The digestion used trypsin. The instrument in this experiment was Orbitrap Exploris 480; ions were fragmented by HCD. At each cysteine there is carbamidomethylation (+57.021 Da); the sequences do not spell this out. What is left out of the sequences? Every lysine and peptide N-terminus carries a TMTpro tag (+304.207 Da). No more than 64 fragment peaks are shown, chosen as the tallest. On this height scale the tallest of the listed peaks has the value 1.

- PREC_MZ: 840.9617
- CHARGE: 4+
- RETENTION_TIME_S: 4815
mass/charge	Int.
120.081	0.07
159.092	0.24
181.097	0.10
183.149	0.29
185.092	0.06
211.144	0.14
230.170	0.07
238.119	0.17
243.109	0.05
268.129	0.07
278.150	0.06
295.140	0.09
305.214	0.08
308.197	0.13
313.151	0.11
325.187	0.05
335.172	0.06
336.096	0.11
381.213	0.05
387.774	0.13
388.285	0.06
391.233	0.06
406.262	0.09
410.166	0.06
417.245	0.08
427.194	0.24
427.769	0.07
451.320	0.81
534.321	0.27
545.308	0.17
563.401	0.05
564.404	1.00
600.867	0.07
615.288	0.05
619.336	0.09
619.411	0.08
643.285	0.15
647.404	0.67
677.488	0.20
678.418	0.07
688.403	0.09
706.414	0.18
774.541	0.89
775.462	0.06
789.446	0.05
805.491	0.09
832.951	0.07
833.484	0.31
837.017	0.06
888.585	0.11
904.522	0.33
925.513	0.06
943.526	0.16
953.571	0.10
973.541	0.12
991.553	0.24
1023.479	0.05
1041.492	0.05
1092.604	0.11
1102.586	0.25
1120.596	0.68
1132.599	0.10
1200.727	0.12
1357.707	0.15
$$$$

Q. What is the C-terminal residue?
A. Lysine, i.e. K.

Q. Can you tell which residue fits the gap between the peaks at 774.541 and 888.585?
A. Observed 114.044, residue mass 114.043, matched to asparagine (N).

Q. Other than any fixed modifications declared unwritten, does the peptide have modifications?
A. Yes, the peptide has phosphorylation on T10.

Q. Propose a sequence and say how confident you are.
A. TQLWASEPGT[+79.9663]PPLPTSLPSQNPILK [fairly confident, 95%]

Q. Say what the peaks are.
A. y1+ 451.320; y2+ 564.404; y3+ 677.488; y4+ 774.541; y4++ 387.774; y5+ 888.585; y8+ 1200.727; y8++ 600.867; y15++ 953.571; y22++ 1357.707; b1+ 406.262; b2+ 534.321; b3+ 647.404; b4+ 833.484; b5+ 904.522; b6+ 991.553; b7+ 1120.596; b6-H2O+ 973.541; b7-H2O+ 1102.586; a3+ 619.411; a4+ 805.491; a7+ 1092.604; PL-CO internal 183.149; PS internal 185.092; PL internal 211.144; QN internal 243.109; PSQ-H2O internal 295.140; PPL internal 308.197; PSQ internal 313.151; NPI internal 325.187; PGT[+79.9663] internal 336.096; PSQN internal 427.194; PGT[+79.9663]PPL internal 643.285; imm. W 159.092; cleaved tag 305.214